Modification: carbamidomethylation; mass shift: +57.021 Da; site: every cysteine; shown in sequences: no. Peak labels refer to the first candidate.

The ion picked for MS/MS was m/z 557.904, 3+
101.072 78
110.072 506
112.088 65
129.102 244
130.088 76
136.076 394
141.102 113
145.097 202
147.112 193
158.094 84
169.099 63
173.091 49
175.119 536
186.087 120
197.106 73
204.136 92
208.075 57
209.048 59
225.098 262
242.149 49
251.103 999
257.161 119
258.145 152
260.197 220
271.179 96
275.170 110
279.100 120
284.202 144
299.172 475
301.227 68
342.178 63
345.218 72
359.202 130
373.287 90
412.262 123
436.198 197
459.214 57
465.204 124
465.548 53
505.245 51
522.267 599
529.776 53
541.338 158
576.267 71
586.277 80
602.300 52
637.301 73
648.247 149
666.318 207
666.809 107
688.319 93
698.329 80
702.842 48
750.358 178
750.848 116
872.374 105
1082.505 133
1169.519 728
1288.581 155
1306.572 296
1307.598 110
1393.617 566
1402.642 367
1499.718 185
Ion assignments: a2 251.103, y10 1169.519, y4 522.267, y12 1393.617, y1 175.119, imm H 110.072, imm Y 136.076, y11 1306.572, internal-SH 225.098, y11^3 436.198, y11-18 1288.581, b11-18^2 648.247, y9 1082.505, y3 359.202, b2 279.100, y1-17 158.094, y5 637.301, y10-18^2 576.267, imm R-17 112.088, y3-17 342.178, y4-17 505.245
Possible peptides:
1) DYSHSSSRDDYPSR (99%)
Modifications: none
Formula: C68H98N22O28
Calculated monoisotopic mass: 1670.6921 Da
Backbone bonds with an ion: 8 of 13
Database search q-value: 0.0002
Observed mass: 1670.690 Da
Residues whose order the peaks leave open: D1-Y2, S6-D9, P12-S13

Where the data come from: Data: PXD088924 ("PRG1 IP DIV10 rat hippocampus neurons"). This one is from Rattus norvegicus. Sample conditions: material: primary hippocampal neurons, immunoprecipitate; time: 10 days in vitro. The sample was digested using trypsin. MS instrument: Q Exactive HF-X. Note that fragments of known charge are reported as if singly charged.